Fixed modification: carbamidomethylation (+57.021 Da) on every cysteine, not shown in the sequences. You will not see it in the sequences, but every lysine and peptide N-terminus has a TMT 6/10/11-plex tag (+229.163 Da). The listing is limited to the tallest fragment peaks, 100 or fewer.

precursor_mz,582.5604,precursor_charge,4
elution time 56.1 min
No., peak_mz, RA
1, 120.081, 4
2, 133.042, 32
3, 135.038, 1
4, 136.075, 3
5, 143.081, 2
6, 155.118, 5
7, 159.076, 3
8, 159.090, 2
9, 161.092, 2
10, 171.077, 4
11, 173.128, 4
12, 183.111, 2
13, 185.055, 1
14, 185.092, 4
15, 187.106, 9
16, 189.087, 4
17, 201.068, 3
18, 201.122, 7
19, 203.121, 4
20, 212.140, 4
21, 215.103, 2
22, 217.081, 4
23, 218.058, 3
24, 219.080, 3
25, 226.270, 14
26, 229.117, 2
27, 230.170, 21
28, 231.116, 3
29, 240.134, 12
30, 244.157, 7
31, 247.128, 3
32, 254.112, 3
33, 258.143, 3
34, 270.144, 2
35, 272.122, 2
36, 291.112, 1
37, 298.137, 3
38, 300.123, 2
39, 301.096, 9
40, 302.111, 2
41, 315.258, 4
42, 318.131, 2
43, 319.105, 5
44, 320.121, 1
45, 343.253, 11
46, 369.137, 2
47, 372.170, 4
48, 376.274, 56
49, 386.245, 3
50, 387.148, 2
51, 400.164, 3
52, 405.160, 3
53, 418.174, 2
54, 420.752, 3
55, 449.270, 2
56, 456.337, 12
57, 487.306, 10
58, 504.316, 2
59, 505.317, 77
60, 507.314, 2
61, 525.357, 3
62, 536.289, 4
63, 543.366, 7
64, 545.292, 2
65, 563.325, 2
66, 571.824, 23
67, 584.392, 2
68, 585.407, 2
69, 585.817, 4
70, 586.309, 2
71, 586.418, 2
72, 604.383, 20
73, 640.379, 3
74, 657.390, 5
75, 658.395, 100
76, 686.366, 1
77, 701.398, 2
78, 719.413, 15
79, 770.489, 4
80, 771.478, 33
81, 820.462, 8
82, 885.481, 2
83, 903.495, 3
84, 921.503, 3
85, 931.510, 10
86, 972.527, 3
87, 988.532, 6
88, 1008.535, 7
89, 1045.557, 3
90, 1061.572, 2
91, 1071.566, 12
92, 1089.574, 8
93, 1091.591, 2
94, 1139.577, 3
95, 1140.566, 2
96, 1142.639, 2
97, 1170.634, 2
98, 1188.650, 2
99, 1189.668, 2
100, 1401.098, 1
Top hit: LLSDLCGTVMSTTDVEK
Estimated probability: 0.99
Modifications: only the fixed ones
Calculated monoisotopic mass: 2326.2166 Da
Mass error: -1.8 ppm
Bond coverage: 16 of 16
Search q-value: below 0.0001
From protein: Programmed cell death protein 4 (PDCD4, Q53EL6)
Protein's organism: Homo sapiens
Order not shown by the fragments: none
Peak annotations:
658.395,b4+
505.317,y2+
376.274,y1+
771.478,b5+
133.042,immonium C(cam)
230.170,cleaved tag
604.383,y3+
719.413,y4+
240.134,internal GTV-H2O
456.337,b2+
1071.566,b8-H2O+
343.253,b1+
931.510,b6+
487.306,y2-H2O+
301.096,internal CGT-H2O
187.106,internal DV-CO
820.462,y5+
1089.574,b8+
543.366,b3+
1008.535,y7+
244.157,y2-H2O++
201.122,internal LS
988.532,b7+
319.105,internal CGT
189.087,internal ST
203.121,internal VM-CO
173.128,internal LS-CO
217.081,internal TD
315.258,a1+
171.077,internal ST-H2O
218.058,internal CG
219.080,internal MS
231.116,internal VM
921.503,y6+
525.357,b3-H2O+
1139.577,y8+
405.160,internal STTD
903.495,y6-H2O+
640.379,b4-H2O+
159.076,internal GT
201.068,internal MS-H2O
258.143,internal GTV
183.111,internal LS-H2O
215.103,internal DV
1170.634,b9-H2O+
418.174,internal CGTV
229.117,internal DL
161.092,internal ST-CO
1188.650,b9+
701.398,y4-H2O+
318.131,internal TTD

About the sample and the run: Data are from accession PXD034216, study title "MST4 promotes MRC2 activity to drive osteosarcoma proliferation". Material from Homo sapiens was analysed. Conditions of this sample: strain: SaOS-2; material: osteosarcoma cells; tmt mix: MST4 overexpression and empty vector control, three replicates each. The protease here was trypsin. Mass spectrometer: Orbitrap Fusion. Fragmentation method: HCD.